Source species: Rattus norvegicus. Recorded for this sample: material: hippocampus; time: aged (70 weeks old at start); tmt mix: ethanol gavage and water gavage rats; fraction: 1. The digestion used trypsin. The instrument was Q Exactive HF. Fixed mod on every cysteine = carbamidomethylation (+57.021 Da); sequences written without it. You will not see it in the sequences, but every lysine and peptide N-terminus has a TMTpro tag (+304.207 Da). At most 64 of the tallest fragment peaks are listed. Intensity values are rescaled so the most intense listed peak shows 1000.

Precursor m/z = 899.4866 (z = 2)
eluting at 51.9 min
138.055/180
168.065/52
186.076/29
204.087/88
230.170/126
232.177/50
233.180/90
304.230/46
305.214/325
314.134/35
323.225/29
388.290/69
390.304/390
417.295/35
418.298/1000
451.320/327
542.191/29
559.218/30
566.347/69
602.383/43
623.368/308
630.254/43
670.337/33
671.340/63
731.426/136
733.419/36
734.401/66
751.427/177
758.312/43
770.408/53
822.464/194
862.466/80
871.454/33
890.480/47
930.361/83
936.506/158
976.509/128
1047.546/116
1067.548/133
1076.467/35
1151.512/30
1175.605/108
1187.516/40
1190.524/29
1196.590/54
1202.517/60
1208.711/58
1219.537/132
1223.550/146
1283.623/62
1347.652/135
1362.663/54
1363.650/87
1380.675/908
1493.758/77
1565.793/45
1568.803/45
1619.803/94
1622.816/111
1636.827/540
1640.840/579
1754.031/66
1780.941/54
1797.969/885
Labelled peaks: y1 = 451.320; y2 = 566.347; y3 = 623.368; y4 = 751.427; y5 = 822.464; y6 = 936.506; y7 = 1067.548; y8 = 1196.590; y9 = 1283.623; y10 = 1380.675; b1 = 418.298; b3 = 602.383; b4 = 731.426; b5 = 862.466; b6 = 976.509; b7 = 1047.546; b8 = 1175.605; b10 = 1347.652; y4-H2O = 733.419; y4-NH3 = 734.401; y10-H2O = 1362.663; y10-NH3 = 1363.650; a1 = 390.304; precursor-H2O++ = 890.480; precursor = 1797.969; internal-PSE = 314.134; internal-PSEMN = 559.218; internal-PSEMNA = 630.254; cleaved tag = 305.214
Possible peptides:
#1 LPSEMNAQGDK (0.99)
PTMs: only the fixed ones
Monoisotopic mass: 1796.9588 Da
Precursor mass error: -0.1 ppm
Matched intensity: 65%
Bonds covered: 10 of 10
Precursor neutral mass: 1796.959 Da
Residues the ladder does not order: none